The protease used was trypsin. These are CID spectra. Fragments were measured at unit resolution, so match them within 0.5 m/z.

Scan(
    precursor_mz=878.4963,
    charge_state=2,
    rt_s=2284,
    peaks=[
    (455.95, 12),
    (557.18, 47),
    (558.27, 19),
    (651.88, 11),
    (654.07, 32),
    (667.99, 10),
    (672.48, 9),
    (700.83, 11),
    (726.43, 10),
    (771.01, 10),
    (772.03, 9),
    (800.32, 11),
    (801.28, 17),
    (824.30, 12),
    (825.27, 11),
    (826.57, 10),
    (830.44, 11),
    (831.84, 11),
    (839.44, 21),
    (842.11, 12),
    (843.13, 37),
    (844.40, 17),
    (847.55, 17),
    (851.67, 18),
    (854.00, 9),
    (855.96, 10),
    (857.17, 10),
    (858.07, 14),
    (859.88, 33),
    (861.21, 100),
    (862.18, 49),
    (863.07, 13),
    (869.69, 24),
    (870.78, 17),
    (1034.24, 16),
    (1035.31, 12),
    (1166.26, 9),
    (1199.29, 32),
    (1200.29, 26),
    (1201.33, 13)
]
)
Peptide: KLVVETTANQDPLVTK 90%
Modifications: none
Theoretical neutral mass: 1754.9778 Da
Explained intensity: 22%
Bond coverage: 4 of 15
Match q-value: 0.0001
Observed mass: 1754.978 Da
Assigned peaks:
- y5, 557.18
- y5+i, 558.27
- b7, 771.01
- y7, 800.32
- b8-H2O, 824.30
- b8, 842.11
- b11, 1199.29
- b11+i, 1200.29